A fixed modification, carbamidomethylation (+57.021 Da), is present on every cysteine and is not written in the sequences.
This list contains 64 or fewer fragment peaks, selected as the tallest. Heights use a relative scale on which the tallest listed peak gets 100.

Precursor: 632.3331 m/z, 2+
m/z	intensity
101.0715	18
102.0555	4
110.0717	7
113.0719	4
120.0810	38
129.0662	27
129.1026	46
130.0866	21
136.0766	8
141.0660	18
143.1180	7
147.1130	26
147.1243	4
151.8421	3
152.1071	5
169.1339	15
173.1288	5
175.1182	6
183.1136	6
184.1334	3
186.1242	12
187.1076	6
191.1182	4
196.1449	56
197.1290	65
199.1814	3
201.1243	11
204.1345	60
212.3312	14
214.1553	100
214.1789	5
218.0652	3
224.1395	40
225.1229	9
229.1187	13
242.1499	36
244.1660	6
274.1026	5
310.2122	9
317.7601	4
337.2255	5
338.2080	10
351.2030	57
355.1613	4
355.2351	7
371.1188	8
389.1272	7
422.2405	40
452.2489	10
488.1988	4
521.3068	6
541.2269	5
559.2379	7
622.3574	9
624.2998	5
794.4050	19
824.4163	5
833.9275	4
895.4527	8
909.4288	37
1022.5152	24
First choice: QLIDGDTVAFGK
Match confidence: high, 99%
Alternative assignments: none close
Theoretical neutral mass: 1262.6507 Da; Mass error: +0.8 ppm; Explained intensity: 68%; Bond coverage: 9 of 11; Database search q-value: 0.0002; Source protein: MBL fold metallo-hydrolase (H16_A3623, Q0K5P1); Order not fixed by the main ion series: Q1-L2, G5-D6
Interpreted peaks: a1 101.0715, imm. F 120.0810, y1-H2O 129.1026, y1-NH3 130.0866, y1 147.1130, internal TV-CO 173.1288, internal TV-H2O 183.1136, y2-H2O 186.1242, y2-NH3 187.1076, internal TV 201.1243, y2 204.1345, a2 214.1553, b2-H2O 224.1395, b2-NH3 225.1229, internal ID 229.1187, b2 242.1499, internal GDT 274.1026, b3-H2O 337.2255, b3-NH3 338.2080, y3 351.2030, b3 355.2351, y4 422.2405, b4-H2O 452.2489, y5 521.3068, y6 622.3574, b6-H2O 624.2998, y8 794.4050, b8-H2O 824.4163, b9-H2O 895.4527, y9 909.4288, y10 1022.5152

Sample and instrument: Species sampled: Cupriavidus necator H16. Sample conditions: strain: Re2058/pCB113 (derived from H16); material: promoter pull-down eluate from crude protein extract; medium: mineral salts medium with canola oil and urea; treatment: promoter DNA pull-down. Enzyme used for proteolysis: trypsin. Acquisition was done on Q Exactive HF. Fragment peaks have been charge-reduced to 1+ wherever their charge could be determined.